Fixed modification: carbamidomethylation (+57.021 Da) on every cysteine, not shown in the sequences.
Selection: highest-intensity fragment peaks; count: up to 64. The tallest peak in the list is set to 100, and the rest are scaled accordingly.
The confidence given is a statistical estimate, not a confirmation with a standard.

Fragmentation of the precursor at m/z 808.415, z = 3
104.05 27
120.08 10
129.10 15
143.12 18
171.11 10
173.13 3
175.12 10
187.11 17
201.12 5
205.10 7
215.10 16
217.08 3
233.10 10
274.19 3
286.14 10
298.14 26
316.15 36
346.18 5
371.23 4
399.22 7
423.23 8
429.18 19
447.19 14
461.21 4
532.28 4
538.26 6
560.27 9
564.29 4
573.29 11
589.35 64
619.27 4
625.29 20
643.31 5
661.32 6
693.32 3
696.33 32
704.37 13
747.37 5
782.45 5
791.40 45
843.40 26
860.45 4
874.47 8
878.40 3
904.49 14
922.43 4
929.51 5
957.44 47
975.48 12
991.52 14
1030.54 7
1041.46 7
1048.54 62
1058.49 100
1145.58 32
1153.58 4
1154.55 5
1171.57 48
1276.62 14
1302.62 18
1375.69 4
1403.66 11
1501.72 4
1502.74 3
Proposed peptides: {"GIDIKPSAFTDMVGSISDPAFVR": "99%"}
Mods: none
Monoisotopic mass: 2422.2202 Da
Share of listed intensity explained: 41%
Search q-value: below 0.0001
Protein: Oxidoreductase (RL4002, Q1MC40)
Location: 30-52
Organism: Rhizobium johnstonii
Peak assignments:
Imm-M: 104.05
Imm-F: 120.08
a2: 143.12
b2: 171.11
internal-SI-CO: 173.13
y1: 175.12
internal-SI: 201.12
internal-TD: 217.08
y2: 274.19
b3: 286.14
b4: 399.22
b11-H2O^2+: 564.29
b11^2+: 573.29
y5: 589.35
internal-PSAFTD: 619.27
y6: 704.37
b8: 782.45
y7: 791.40
y8: 904.49
b9: 929.51
y9: 991.52
y10: 1048.54
b11: 1145.58
b12: 1276.62
b13: 1375.69
b15-H2O: 1501.72
Further peaks fit a co-eluting peptide: DVTMLTNFASDTFR/2 at m/z 809.38, with b2 215.10, b3 316.15, y3 423.23, b4 447.19, y4 538.26, b5 560.27, y5 625.29, b6 661.32, y6 696.33, y7 843.40, b8 922.43, y8 957.44, y9 1058.49, y10 1171.57, y11 1302.62, y12 1403.66

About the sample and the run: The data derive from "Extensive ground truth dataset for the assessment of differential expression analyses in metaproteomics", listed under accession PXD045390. Digest: trypsin. Measured on Orbitrap Exploris 480 (HCD).